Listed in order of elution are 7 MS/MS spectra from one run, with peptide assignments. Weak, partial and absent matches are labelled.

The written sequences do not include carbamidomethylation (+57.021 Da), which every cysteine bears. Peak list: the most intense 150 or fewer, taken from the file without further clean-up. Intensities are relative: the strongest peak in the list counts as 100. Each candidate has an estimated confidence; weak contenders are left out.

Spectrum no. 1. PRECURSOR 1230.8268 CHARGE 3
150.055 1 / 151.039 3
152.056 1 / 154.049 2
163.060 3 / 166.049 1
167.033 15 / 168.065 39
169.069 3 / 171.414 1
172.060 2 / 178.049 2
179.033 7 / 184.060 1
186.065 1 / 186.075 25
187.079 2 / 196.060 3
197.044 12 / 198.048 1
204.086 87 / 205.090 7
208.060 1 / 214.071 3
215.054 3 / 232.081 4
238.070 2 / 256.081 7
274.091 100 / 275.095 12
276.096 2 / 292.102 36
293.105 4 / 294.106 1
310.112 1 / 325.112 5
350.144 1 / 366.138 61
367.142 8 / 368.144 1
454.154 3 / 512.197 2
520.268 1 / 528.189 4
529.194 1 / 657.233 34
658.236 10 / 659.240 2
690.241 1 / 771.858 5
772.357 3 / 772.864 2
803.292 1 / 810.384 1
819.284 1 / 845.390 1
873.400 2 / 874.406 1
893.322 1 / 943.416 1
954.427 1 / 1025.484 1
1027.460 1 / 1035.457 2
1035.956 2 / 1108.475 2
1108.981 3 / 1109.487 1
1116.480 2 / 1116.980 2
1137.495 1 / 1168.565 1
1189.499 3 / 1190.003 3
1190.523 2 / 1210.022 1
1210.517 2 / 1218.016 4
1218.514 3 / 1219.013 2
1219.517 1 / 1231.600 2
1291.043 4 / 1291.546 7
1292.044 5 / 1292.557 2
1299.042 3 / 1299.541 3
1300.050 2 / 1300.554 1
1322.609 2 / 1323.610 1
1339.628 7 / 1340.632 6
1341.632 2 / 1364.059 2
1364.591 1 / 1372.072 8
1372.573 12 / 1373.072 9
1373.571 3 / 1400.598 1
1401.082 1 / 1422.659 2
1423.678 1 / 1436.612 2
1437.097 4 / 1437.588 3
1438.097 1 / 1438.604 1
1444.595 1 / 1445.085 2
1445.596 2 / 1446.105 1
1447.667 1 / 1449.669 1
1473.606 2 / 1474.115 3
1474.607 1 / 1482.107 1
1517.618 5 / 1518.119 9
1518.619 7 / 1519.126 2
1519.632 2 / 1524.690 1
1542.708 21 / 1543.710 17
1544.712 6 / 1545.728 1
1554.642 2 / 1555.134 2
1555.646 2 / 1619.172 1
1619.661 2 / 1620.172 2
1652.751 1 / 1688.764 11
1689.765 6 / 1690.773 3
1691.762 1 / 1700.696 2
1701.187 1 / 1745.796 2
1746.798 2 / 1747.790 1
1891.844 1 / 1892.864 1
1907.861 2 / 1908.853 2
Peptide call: no peptide assigned

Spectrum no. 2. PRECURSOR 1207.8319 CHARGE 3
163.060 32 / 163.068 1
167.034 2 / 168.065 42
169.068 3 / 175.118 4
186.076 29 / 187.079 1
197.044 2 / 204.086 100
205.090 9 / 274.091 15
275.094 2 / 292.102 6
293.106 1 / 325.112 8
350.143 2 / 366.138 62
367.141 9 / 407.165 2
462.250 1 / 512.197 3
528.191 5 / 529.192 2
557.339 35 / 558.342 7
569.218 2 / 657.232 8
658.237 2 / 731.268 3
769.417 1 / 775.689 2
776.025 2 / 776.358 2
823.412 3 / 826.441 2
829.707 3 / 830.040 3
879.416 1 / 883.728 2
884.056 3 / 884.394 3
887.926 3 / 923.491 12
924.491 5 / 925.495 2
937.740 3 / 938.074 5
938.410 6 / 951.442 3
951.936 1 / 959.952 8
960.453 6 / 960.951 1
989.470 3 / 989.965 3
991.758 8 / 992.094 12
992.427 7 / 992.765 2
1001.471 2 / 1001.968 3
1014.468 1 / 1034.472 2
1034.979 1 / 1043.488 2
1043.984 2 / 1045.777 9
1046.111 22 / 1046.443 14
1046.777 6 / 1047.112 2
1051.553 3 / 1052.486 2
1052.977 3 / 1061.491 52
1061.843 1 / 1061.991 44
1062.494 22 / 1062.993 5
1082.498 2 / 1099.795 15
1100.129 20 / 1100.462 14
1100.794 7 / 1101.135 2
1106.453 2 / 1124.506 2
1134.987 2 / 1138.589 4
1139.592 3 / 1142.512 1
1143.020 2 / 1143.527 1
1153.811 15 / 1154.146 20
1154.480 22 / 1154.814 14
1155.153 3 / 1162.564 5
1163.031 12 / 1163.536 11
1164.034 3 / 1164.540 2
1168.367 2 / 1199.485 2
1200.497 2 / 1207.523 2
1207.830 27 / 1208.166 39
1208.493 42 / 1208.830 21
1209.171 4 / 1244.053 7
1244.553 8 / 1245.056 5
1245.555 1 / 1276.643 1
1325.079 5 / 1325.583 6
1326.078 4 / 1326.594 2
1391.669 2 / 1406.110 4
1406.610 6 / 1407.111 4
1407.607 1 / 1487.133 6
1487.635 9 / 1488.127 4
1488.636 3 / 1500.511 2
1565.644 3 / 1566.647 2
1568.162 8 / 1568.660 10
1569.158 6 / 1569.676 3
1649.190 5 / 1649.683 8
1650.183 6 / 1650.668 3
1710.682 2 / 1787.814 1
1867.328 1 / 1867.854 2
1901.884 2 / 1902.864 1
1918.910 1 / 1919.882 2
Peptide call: GSPGNGSSHSGAPGPDPTLAR carrying about 1703 Da of N-glycan of unsettled composition, probability 0.90
Labelled peaks: 175.118 (y1 +R) | 557.339 (y5) | 769.417 (y7 +PD) | 826.441 (y8 +G) | 923.491 (y9 +P) | 462.250 (y9 2+) | 1051.553 (y11 +GA) | 1138.589 (y12 +S) | 887.926 (y19 2+) | 879.416 (y19-NH3 2+) | 168.065 (oxonium HexNAc-2H2O) | 186.076 (oxonium HexNAc-H2O) | 204.086 (oxonium HexNAc) | 366.138 (oxonium HexHexNAc) | 528.191 (oxonium Hex2HexNAc) | 775.689 (Y2 3+) | 829.707 (Y3 3+) | 883.728 (Y4 3+) | 937.740 (Y5 3+) | 959.952 (Y0 2+) | 1061.491 (Y1 2+) | 1163.031 (Y2 2+) | 1244.053 (Y3 2+) | 1325.079 (Y4 2+) | 1406.110 (Y5 2+) | 1918.910 (Y0) | 1207.830 (prec 3+) | 169.068 (oxonium HexNAc-2H2O M+1) | 187.079 (oxonium HexNAc-H2O M+1) | 205.090 (oxonium HexNAc M+1) | 367.141 (oxonium HexHexNAc M+1) | 529.192 (oxonium Hex2HexNAc M+1) | 558.342 (y5 M+1) | 776.025 (Y2 3+ M+1) | 776.358 (Y2 3+ M+2) | 830.040 (Y3 3+ M+1) | 884.056 (Y4 3+ M+1) | 884.394 (Y4 3+ M+2) | 924.491 (y9 M+1) | 925.495 (y9 M+2) | 938.074 (Y5 3+ M+1) | 938.410 (Y5 3+ M+2) | 960.453 (Y0 2+ M+1) | 960.951 (Y0 2+ M+2) | 1061.991 (Y1 2+ M+1) | 1062.494 (Y1 2+ M+2) | 1062.993 (Y1 2+ M+3) | 1139.592 (y12 M+1) | 1163.536 (Y2 2+ M+1) | 1164.034 (Y2 2+ M+2) | 1164.540 (Y2 2+ M+3) | 1208.166 (prec 3+ M+1) | 1208.493 (prec 3+ M+2) | 1208.830 (prec 3+ M+3) | 1244.553 (Y3 2+ M+1) | 1245.056 (Y3 2+ M+2) | 1245.555 (Y3 2+ M+3) | 1325.583 (Y4 2+ M+1) | 1326.078 (Y4 2+ M+2) | 1406.610 (Y5 2+ M+1) | 1407.111 (Y5 2+ M+2) | 1407.607 (Y5 2+ M+3)

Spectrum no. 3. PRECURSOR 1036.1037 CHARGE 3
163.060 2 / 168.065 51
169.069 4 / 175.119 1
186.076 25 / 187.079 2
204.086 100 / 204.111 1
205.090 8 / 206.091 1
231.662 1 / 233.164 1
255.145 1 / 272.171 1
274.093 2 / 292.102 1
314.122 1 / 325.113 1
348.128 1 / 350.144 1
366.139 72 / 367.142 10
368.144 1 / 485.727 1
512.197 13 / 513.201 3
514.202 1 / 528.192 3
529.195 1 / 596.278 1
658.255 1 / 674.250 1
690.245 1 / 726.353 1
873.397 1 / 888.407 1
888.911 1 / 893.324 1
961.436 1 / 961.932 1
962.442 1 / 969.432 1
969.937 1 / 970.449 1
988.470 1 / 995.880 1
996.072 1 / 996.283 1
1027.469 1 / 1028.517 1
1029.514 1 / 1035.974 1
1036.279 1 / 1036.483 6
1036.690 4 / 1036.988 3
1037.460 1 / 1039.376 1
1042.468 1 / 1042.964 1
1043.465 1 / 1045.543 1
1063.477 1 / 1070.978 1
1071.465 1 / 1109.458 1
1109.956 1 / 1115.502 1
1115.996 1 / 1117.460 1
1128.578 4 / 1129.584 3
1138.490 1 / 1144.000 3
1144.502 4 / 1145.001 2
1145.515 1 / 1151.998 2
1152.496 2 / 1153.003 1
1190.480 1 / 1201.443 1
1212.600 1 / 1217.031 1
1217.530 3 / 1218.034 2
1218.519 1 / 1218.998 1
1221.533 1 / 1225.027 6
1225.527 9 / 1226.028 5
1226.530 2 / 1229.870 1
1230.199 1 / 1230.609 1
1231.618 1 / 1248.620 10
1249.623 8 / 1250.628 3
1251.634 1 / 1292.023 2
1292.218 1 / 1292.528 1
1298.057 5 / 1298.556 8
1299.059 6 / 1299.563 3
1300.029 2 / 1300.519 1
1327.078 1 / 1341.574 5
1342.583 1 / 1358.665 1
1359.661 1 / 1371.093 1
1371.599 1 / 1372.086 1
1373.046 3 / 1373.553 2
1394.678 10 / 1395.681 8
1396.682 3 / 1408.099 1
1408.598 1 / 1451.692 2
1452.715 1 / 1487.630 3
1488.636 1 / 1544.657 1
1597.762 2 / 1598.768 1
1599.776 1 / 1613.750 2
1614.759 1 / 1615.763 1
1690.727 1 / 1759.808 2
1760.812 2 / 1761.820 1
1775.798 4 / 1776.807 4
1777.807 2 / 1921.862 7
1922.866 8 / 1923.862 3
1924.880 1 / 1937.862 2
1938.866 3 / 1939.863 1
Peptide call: no reliable match

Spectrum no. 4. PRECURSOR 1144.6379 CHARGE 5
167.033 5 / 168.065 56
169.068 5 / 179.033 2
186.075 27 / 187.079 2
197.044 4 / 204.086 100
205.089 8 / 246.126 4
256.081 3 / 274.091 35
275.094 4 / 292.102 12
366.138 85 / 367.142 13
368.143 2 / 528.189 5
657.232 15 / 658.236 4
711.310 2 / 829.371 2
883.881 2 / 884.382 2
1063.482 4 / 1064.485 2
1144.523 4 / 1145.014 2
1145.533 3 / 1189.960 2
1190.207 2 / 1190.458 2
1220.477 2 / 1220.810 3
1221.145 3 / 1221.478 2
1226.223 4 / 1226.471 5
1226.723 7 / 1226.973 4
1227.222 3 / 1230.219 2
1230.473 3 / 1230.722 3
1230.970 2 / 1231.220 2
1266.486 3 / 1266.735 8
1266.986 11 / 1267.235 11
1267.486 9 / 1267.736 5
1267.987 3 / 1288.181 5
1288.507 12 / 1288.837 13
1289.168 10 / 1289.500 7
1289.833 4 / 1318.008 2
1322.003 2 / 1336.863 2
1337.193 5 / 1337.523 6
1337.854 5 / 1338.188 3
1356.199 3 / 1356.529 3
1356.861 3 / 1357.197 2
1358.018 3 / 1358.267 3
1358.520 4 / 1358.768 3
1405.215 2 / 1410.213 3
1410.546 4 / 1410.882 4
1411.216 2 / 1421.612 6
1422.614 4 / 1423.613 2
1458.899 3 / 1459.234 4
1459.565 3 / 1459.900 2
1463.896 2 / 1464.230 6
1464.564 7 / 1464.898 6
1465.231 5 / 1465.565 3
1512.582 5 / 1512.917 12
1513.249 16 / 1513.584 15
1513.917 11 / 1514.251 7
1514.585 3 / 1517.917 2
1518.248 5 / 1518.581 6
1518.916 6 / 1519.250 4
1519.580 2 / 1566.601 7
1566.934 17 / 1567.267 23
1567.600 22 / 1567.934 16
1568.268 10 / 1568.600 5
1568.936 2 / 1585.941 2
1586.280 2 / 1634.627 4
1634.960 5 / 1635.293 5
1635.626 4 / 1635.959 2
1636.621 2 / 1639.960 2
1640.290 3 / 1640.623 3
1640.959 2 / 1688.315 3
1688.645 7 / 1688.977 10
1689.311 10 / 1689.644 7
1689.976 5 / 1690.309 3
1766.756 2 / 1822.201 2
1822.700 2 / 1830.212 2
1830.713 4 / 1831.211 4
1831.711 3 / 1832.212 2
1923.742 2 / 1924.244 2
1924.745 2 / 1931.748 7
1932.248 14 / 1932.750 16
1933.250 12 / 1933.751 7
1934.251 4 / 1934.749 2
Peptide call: CIN(HexNAc4Hex5Fuc1NeuAc1)GTCYCEEGFTGEDCGKPTCPHACHTQGR, probability 0.90
Labelled peaks: 829.371 (y7) | 1063.482 (y9 +PH) | 1421.612 (y12 +PTC) | 711.310 (y12 2+) | 1766.756 (y15 +CGK) | 883.881 (y15 2+) | 246.126 (a2) | 168.065 (oxonium HexNAc-2H2O) | 186.075 (oxonium HexNAc-H2O) | 204.086 (oxonium HexNAc) | 274.091 (oxonium NeuAc-H2O) | 292.102 (oxonium NeuAc) | 366.138 (oxonium HexHexNAc) | 528.189 (oxonium Hex2HexNAc) | 657.232 (oxonium HexHexNAcNeuAc) | 1220.477 (Y0 3+) | 1288.181 (Y1 3+) | 1336.863 (Y1+Fuc 3+) | 1463.896 (Y4 3+) | 1517.917 (Y5 3+) | 1830.212 (Y0 2+) | 1931.748 (Y1 2+) | 169.068 (oxonium HexNAc-2H2O M+1) | 187.079 (oxonium HexNAc-H2O M+1) | 205.089 (oxonium HexNAc M+1) | 275.094 (oxonium NeuAc-H2O M+1) | 367.142 (oxonium HexHexNAc M+1) | 368.143 (oxonium HexHexNAc M+2) | 658.236 (oxonium HexHexNAcNeuAc M+1) | 884.382 (y15 2+ M+1) | 1064.485 (y9 M+1) | 1220.810 (Y0 3+ M+1) | 1221.145 (Y0 3+ M+2) | 1221.478 (Y0 3+ M+3) | 1288.507 (Y1 3+ M+1) | 1288.837 (Y1 3+ M+2) | 1289.168 (Y1 3+ M+3) | 1337.193 (Y1+Fuc 3+ M+1) | 1337.523 (Y1+Fuc 3+ M+2) | 1337.854 (Y1+Fuc 3+ M+3) | 1422.614 (y12 M+1) | 1423.613 (y12 M+2) | 1464.230 (Y4 3+ M+1) | 1464.564 (Y4 3+ M+2) | 1464.898 (Y4 3+ M+3) | 1518.248 (Y5 3+ M+1) | 1518.581 (Y5 3+ M+2) | 1518.916 (Y5 3+ M+3) | 1830.713 (Y0 2+ M+1) | 1831.211 (Y0 2+ M+2) | 1831.711 (Y0 2+ M+3) | 1932.248 (Y1 2+ M+1) | 1932.750 (Y1 2+ M+2) | 1933.250 (Y1 2+ M+3)

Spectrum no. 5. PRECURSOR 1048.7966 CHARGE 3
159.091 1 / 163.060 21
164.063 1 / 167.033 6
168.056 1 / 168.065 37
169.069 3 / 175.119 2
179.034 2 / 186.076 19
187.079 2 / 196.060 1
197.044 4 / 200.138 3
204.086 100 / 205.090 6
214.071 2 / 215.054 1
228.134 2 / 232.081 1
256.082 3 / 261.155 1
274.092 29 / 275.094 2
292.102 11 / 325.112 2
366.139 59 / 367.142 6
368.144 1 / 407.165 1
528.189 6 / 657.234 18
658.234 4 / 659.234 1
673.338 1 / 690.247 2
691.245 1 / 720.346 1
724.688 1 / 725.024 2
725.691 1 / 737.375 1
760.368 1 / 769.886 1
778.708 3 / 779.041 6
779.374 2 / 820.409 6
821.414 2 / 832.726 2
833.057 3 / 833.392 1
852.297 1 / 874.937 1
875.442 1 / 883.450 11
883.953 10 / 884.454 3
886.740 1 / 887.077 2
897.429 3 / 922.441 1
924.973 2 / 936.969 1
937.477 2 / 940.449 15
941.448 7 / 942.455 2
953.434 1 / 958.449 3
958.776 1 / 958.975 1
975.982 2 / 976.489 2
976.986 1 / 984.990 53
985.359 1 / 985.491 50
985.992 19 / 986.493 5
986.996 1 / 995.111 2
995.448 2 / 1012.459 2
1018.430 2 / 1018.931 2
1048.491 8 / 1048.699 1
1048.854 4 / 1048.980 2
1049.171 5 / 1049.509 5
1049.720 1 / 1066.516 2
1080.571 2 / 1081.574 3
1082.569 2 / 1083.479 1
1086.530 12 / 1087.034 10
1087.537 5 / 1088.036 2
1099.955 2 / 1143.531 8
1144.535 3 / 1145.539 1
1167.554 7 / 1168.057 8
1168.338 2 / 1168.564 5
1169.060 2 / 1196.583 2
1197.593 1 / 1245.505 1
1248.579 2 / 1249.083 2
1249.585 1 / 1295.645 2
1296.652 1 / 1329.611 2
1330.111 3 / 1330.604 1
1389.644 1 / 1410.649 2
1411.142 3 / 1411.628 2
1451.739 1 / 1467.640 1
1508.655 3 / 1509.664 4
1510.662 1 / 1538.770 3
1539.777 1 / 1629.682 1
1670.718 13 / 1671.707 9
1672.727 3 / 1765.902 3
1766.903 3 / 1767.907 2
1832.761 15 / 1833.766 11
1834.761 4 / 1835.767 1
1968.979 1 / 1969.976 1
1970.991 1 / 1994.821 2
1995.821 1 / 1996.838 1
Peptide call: NISGVVLADHSGAFHNK plus an N-glycan near 1378 Da; its composition is open, probability 0.90
Labelled peaks: 261.155 (y2 +NK) | 673.338 (y6) | 760.368 (y7 +S) | 897.429 (y8 +H) | 1012.459 (y9 +D) | 1196.583 (y11 +LA) | 1295.645 (y12 +V) | 1451.739 (y14 +GV) | 1538.770 (y15 +S) | 769.886 (y15 2+) | 228.134 (b2 +NI) | 200.138 (a2) | 168.065 (oxonium HexNAc-2H2O) | 186.076 (oxonium HexNAc-H2O) | 204.086 (oxonium HexNAc) | 366.139 (oxonium HexHexNAc) | 528.189 (oxonium Hex2HexNAc) | 724.688 (Y2 3+) | 778.708 (Y3 3+) | 832.726 (Y4 3+) | 883.450 (Y0 2+) | 984.990 (Y1 2+) | 1086.530 (Y2 2+) | 1167.554 (Y3 2+) | 1248.579 (Y4 2+) | 1329.611 (Y5 2+) | 1765.902 (Y0) | 1968.979 (Y1) | 169.069 (oxonium HexNAc-2H2O M+1) | 187.079 (oxonium HexNAc-H2O M+1) | 205.090 (oxonium HexNAc M+1) | 367.142 (oxonium HexHexNAc M+1) | 368.144 (oxonium HexHexNAc M+2) | 725.024 (Y2 3+ M+1) | 779.041 (Y3 3+ M+1) | 779.374 (Y3 3+ M+2) | 833.057 (Y4 3+ M+1) | 833.392 (Y4 3+ M+2) | 883.953 (Y0 2+ M+1) | 884.454 (Y0 2+ M+2) | 985.491 (Y1 2+ M+1) | 985.992 (Y1 2+ M+2) | 986.493 (Y1 2+ M+3) | 1087.034 (Y2 2+ M+1) | 1087.537 (Y2 2+ M+2) | 1088.036 (Y2 2+ M+3) | 1168.057 (Y3 2+ M+1) | 1168.564 (Y3 2+ M+2) | 1169.060 (Y3 2+ M+3) | 1197.593 (y11 M+1) | 1249.083 (Y4 2+ M+1) | 1249.585 (Y4 2+ M+2) | 1296.652 (y12 M+1) | 1330.111 (Y5 2+ M+1) | 1330.604 (Y5 2+ M+2) | 1539.777 (y15 M+1) | 1766.903 (Y0 M+1) | 1767.907 (Y0 M+2) | 1969.976 (Y1 M+1) | 1970.991 (Y1 M+2)

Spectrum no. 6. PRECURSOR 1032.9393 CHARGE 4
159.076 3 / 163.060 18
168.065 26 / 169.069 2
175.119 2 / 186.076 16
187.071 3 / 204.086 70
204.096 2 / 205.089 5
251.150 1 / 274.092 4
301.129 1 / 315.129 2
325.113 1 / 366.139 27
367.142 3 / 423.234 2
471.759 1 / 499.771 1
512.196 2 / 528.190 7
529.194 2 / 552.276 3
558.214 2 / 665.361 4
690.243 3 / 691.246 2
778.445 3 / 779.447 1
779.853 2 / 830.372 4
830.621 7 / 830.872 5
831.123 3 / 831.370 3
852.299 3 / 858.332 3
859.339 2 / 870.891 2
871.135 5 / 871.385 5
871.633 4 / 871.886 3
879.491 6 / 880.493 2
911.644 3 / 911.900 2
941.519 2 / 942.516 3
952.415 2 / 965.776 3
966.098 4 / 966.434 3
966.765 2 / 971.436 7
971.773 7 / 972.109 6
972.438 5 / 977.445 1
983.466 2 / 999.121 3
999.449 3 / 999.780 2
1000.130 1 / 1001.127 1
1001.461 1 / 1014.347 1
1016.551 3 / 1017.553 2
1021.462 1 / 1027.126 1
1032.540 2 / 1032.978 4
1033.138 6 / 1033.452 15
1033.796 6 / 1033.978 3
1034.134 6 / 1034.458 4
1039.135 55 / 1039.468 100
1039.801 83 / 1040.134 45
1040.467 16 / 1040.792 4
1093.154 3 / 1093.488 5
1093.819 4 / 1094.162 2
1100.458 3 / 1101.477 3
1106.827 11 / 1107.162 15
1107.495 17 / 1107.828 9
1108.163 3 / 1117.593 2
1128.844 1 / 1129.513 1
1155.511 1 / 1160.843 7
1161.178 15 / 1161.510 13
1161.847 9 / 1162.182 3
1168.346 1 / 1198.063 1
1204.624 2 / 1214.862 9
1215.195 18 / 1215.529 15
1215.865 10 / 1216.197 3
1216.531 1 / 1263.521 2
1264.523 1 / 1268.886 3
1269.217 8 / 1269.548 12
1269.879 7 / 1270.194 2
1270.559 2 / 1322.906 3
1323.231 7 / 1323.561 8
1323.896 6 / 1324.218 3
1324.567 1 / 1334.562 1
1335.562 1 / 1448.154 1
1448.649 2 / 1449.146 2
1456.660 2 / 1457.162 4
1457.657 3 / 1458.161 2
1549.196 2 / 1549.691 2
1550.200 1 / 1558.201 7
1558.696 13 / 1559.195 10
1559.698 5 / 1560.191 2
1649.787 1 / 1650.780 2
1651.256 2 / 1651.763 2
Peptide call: DAQQDYHLEYAMENSTHTIIEFTR plus an N-glycan near 1216 Da; its composition is open, probability 0.90
Labelled peaks: 175.119 (y1 +R) | 423.234 (y3 +FT) | 552.276 (y4 +E) | 665.361 (y5 +I) | 778.445 (y6 +I) | 879.491 (y7 +T) | 1016.551 (y8 +H) | 1117.593 (y9 +T) | 1204.624 (y10 +S) | 1649.787 (y14) | 187.071 (b2 +DA) | 315.129 (b3 +Q) | 558.214 (b5 +QD) | 858.332 (b7 +YH) | 1100.458 (b9 +LE) | 1263.521 (b10 +Y) | 1334.562 (b11 +A) | 499.771 (y8-H2O 2+) | 159.076 (a2) | 168.065 (oxonium HexNAc-2H2O) | 186.076 (oxonium HexNAc-H2O) | 204.086 (oxonium HexNAc) | 366.139 (oxonium HexHexNAc) | 528.190 (oxonium Hex2HexNAc) | 830.372 (Y2 4+) | 870.891 (Y3 4+) | 1039.135 (Y1 3+) | 1106.827 (Y2 3+) | 1160.843 (Y3 3+) | 1214.862 (Y4 3+) | 1268.886 (Y5 3+) | 1456.660 (Y0 2+) | 1558.201 (Y1 2+) | 251.150 (int. HL) | 301.129 (int. YH) | 169.069 (oxonium HexNAc-2H2O M+1) | 205.089 (oxonium HexNAc M+1) | 367.142 (oxonium HexHexNAc M+1) | 529.194 (oxonium Hex2HexNAc M+1) | 779.447 (y6 M+1) | 830.621 (Y2 4+ M+1) | 830.872 (Y2 4+ M+2) | 831.123 (Y2 4+ M+3) | 859.339 (b7 M+1) | 871.135 (Y3 4+ M+1) | 871.385 (Y3 4+ M+2) | 871.633 (Y3 4+ M+3) | 880.493 (y7 M+1) | 1017.553 (y8 M+1) | 1039.468 (Y1 3+ M+1) | 1039.801 (Y1 3+ M+2) | 1040.134 (Y1 3+ M+3) | 1107.162 (Y2 3+ M+1) | 1107.495 (Y2 3+ M+2) | 1107.828 (Y2 3+ M+3) | 1161.178 (Y3 3+ M+1) | 1161.510 (Y3 3+ M+2) | 1161.847 (Y3 3+ M+3) | 1215.195 (Y4 3+ M+1) | 1215.529 (Y4 3+ M+2) | 1215.865 (Y4 3+ M+3) | 1264.523 (b10 M+1) | 1269.217 (Y5 3+ M+1) | 1269.548 (Y5 3+ M+2) | 1269.879 (Y5 3+ M+3) | 1335.562 (b11 M+1) | 1457.162 (Y0 2+ M+1) | 1457.657 (Y0 2+ M+2) | 1458.161 (Y0 2+ M+3) | 1558.696 (Y1 2+ M+1) | 1559.195 (Y1 2+ M+2) | 1559.698 (Y1 2+ M+3) | 1650.780 (y14 M+1)

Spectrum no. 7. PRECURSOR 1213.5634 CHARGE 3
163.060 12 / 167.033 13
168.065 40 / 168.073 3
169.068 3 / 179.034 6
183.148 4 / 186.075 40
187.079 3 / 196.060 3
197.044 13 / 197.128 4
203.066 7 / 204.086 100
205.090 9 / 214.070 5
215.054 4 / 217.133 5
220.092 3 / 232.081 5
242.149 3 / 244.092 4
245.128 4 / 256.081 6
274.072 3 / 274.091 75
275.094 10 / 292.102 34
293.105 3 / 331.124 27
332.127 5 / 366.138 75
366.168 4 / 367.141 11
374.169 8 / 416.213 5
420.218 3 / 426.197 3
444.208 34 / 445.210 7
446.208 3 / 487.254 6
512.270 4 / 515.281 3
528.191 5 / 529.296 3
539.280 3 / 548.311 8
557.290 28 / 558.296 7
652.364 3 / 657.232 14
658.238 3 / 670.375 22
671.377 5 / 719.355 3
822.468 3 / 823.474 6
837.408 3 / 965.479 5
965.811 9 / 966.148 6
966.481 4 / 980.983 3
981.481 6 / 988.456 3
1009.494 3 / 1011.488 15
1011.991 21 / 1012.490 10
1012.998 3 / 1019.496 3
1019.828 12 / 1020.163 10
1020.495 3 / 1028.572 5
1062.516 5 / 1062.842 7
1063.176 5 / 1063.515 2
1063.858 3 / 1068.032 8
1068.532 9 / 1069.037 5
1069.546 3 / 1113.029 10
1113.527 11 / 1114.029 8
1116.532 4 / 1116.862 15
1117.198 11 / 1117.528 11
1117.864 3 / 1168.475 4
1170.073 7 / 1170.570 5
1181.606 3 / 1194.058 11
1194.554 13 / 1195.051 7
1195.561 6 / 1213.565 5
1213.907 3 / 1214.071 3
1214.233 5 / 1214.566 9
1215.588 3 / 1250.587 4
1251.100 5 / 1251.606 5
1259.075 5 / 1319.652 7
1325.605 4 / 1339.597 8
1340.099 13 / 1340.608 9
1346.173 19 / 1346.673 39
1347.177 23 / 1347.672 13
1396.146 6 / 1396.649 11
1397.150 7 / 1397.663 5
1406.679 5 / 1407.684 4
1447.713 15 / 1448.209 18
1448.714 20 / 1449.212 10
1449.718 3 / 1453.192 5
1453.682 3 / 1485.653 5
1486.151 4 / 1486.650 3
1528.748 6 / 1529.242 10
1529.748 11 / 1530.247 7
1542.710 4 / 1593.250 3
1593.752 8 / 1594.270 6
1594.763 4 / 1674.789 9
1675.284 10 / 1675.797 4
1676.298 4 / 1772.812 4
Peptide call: SDQLILPFELESPNVATSSDSGTRK and O-linked sugar of composition HexNAc1Hex1NeuAc2 (+947.323 Da), position not fixed by the fragments, probability 0.90
Labelled peaks: 548.311 (y5) | 837.408 (y8 +SSD) | 1009.494 (y10 +AT) | 1319.652 (y13 +PNV) | 1406.679 (y14 +S) | 1011.488 (y19 2+) | 1068.032 (y20 2+ +L) | 203.066 (b2 +SD) | 331.124 (b3 +Q) | 444.208 (b4 +L) | 557.290 (b5 +I) | 670.375 (b6 +L) | 426.197 (b4-H2O) | 539.280 (b5-H2O) | 652.364 (b6-H2O) | 416.213 (a4) | 529.296 (a5) | 168.065 (oxonium HexNAc-2H2O) | 186.075 (oxonium HexNAc-H2O) | 204.086 (oxonium HexNAc) | 274.091 (oxonium NeuAc-H2O) | 292.102 (oxonium NeuAc) | 366.138 (oxonium HexHexNAc) | 657.232 (oxonium HexHexNAcNeuAc) | 965.479 (Y1 3+) | 1346.173 (Y0 2+) | 1447.713 (Y1 2+) | 1213.565 (prec 3+) | 217.133 (int. PF-CO) | 242.149 (int. QL) | 244.092 (int. DQ) | 245.128 (int. PF) | 374.169 (int. PFE) | 487.254 (int. LPFE) | 169.068 (oxonium HexNAc-2H2O M+1) | 187.079 (oxonium HexNAc-H2O M+1) | 205.090 (oxonium HexNAc M+1) | 275.094 (oxonium NeuAc-H2O M+1) | 293.105 (oxonium NeuAc M+1) | 332.127 (b3 M+1) | 367.141 (oxonium HexHexNAc M+1) | 445.210 (b4 M+1) | 558.296 (b5 M+1) | 658.238 (oxonium HexHexNAcNeuAc M+1) | 671.377 (b6 M+1) | 965.811 (Y1 3+ M+1) | 966.148 (Y1 3+ M+2) | 966.481 (Y1 3+ M+3) | 1011.991 (y19 2+ M+1) | 1012.490 (y19 2+ M+2) | 1012.998 (y19 2+ M+3) | 1068.532 (y20 2+ M+1) | 1069.037 (y20 2+ M+2) | 1069.546 (y20 2+ M+3) | 1213.907 (prec 3+ M+1) | 1214.233 (prec 3+ M+2) | 1214.566 (prec 3+ M+3) | 1346.673 (Y0 2+ M+1) | 1347.177 (Y0 2+ M+2) | 1347.672 (Y0 2+ M+3) | 1407.684 (y14 M+1) | 1448.209 (Y1 2+ M+1) | 1448.714 (Y1 2+ M+2) | 1449.212 (Y1 2+ M+3)

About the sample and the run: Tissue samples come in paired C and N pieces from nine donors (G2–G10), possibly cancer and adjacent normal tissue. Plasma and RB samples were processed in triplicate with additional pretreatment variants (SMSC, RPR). Proteins digested either in solution (ISD) or by protein aggregation capture (PAC); optional plasma pretreatments coded SMSC and RPR; LC-MS/MS proteomics. The proteins had been digested by trypsin. Fragmentation method: HCD.